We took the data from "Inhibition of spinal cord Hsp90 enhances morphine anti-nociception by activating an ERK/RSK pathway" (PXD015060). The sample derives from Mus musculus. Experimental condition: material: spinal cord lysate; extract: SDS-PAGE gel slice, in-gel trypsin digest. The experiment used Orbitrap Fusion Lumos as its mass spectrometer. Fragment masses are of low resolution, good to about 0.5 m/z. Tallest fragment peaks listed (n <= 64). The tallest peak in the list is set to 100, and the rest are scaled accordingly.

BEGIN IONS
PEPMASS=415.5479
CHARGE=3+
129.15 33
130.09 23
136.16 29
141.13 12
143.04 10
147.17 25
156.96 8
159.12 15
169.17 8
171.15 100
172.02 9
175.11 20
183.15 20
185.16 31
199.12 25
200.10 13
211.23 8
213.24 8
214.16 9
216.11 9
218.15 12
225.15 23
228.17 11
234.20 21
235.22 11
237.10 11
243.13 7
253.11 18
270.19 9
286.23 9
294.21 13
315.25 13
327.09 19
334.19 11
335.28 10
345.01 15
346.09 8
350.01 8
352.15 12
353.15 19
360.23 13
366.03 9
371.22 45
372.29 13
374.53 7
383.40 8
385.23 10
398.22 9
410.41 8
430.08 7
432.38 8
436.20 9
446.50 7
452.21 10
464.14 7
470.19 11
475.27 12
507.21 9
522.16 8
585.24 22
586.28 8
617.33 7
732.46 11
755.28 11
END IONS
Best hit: VVLNSM(ox)DVHSK
Estimated confidence: 99%
Modified residues: oxidation on M6
Calculated monoisotopic mass: 1243.6231 Da
Cleavages seen: 7 of 10
Measured neutral mass: 1243.622 Da
Peak annotations: [(129.15, "y1-H2O"), (147.17, "y1"), (171.15, "a2"), (199.12, "b2"), (216.11, "y2-H2O"), (234.20, "y2"), (294.21, "b3-H2O"), (371.22, "y3"), (372.29, "y3+i"), (410.41, "y7^2"), (470.19, "y4"), (585.24, "y5"), (586.28, "y5+i")]